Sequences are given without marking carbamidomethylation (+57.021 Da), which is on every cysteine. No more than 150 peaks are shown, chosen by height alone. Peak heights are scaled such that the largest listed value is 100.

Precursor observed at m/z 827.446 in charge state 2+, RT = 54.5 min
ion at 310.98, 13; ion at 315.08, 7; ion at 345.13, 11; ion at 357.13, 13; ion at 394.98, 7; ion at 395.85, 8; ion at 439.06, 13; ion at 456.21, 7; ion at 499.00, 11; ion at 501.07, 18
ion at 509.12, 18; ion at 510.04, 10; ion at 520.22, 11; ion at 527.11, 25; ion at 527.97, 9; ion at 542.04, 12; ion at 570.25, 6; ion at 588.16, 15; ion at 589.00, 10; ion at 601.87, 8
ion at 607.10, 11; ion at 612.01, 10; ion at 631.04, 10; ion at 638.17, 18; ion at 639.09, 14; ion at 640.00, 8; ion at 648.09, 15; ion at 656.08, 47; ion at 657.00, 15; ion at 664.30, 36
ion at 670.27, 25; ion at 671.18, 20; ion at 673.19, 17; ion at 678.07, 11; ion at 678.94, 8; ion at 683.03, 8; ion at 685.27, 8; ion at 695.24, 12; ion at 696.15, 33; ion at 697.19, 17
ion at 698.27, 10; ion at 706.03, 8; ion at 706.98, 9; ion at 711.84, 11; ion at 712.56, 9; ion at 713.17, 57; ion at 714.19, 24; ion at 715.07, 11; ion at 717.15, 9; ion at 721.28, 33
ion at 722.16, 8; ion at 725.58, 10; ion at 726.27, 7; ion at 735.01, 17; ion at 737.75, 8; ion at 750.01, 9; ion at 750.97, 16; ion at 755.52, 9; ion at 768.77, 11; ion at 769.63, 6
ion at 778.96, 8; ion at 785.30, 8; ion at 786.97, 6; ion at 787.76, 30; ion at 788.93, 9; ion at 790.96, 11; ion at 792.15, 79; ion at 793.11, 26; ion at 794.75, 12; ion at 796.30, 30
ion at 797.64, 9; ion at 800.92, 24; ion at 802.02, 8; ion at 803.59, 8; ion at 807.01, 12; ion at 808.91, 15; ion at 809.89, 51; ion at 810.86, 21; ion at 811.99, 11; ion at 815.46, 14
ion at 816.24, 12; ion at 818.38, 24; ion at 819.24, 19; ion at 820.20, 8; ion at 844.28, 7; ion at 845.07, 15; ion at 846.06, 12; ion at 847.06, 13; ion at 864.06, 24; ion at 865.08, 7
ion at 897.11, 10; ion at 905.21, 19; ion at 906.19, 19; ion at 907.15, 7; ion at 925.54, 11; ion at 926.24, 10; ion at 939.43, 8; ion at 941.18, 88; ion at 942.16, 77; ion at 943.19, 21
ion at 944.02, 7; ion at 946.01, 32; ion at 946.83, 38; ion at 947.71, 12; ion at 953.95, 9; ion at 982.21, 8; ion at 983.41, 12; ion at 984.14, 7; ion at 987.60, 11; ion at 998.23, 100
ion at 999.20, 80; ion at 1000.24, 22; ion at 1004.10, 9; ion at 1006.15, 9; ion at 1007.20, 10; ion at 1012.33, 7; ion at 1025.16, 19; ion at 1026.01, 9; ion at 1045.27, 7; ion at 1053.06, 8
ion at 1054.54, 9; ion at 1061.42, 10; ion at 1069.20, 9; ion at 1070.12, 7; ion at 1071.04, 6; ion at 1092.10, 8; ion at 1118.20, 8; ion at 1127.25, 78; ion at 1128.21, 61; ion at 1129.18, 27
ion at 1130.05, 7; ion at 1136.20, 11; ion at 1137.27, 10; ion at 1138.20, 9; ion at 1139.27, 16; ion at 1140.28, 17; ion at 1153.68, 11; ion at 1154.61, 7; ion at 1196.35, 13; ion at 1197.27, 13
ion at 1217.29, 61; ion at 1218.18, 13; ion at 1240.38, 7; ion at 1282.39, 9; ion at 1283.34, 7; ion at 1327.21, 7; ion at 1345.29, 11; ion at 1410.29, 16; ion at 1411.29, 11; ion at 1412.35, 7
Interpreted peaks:
b4-H2O	395.85
y4	501.07
b5-H2O	509.12
b5	527.11
b5 13C	527.97
y5-NH3	631.04
b6-H2O	638.17
y5	648.09
b6	656.08
b6 13C	657.00
y12 2+	664.30
b7-NH3	696.15
b7-NH3 13C	697.19
b7	713.17
b7 13C	714.19
y13 2+	721.28
b8-H2O	792.15
p-H2O 2+	818.38
y7	844.28
y8	941.18
y9	998.23
y9 13C	999.20
y10	1127.25
y10 13C	1128.21
y11	1240.38
b12	1282.39
b12 13C	1283.34
Rank 1: LVNSLEGPPVFEQPK
Confidence in the match: 0.99
Formula: C76H120N18O23
Calculated mass: 1652.8774 Da
Share of listed intensity explained: 36%
Cleavages seen: 10 of 14
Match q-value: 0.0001
Order taken from the database: L1-V2, P9-V10, Q13-K15

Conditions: Cleaved with trypsin. Fragmentation | CID. MS2 resolution: low (0.5 m/z tolerance).